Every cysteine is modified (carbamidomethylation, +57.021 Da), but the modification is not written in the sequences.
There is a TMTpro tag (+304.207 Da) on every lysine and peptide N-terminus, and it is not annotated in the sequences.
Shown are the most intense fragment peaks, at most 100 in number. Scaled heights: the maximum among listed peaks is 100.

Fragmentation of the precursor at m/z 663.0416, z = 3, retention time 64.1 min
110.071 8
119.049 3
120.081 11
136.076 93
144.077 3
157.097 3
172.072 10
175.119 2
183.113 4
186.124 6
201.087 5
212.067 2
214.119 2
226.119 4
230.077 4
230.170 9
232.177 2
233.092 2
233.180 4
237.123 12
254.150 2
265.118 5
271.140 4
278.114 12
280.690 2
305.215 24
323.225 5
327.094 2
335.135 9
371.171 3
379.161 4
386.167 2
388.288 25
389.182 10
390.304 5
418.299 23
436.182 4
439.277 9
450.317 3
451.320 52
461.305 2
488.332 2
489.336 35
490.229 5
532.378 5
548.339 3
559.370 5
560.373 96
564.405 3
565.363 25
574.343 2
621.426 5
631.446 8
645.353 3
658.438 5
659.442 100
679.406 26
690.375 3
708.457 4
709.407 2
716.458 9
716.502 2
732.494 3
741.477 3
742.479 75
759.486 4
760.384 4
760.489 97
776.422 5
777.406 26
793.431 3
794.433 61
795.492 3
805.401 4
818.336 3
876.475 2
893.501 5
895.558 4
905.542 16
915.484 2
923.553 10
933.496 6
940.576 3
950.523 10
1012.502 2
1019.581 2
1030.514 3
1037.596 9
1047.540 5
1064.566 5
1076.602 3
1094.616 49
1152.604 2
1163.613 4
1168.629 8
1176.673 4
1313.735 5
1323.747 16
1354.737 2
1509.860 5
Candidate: LAAVTYNGVDNNK (confidence 99%)
Modified residues: only the fixed ones | Theoretical neutral mass: 1986.1031 Da | Share of listed intensity explained: 79% | Bond coverage: 12 of 12 | Order not shown by the fragments: none
Marked peaks:
Y immonium 136.076
int(NG-28) 144.077
int(GV) 157.097
int(NG) 172.072
int(DN) 230.077
int(TY-28) 237.123
int(TY) 265.118
int(NGV) 271.140
int(YN) 278.114
cleaved tag 305.215
int(YNG) 335.135
int(TYN) 379.161
int(NGVD) 386.167
a1 390.304
b1 418.299
int(TYNG) 436.182
y1 451.320
b2 489.336
a3 532.378
y2-17 548.339
b3 560.373
y2 565.363
a4 631.446
b4 659.442
y3 679.406
a5 732.494
b5-18 742.479
b5 760.489
y4-18 776.422
y4-17 777.406
y4 794.433
y5-17 876.475
y5 893.501
a6 895.558
b6-18 905.542
b6 923.553
y6-17 933.496
y6 950.523
b7-18 1019.581
b7 1037.596
y7-17 1047.540
y7 1064.566
b8-18 1076.602
b8 1094.616

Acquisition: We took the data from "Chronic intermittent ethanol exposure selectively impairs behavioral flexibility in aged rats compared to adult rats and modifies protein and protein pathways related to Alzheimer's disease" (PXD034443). Sampled organism(s): Rattus norvegicus. Sample details: material: hippocampus; time: young adult (8 weeks old at start); tmt mix: ethanol gavage and water gavage rats; fraction: 10. Protease: trypsin. MS/MS acquired on Q Exactive HF.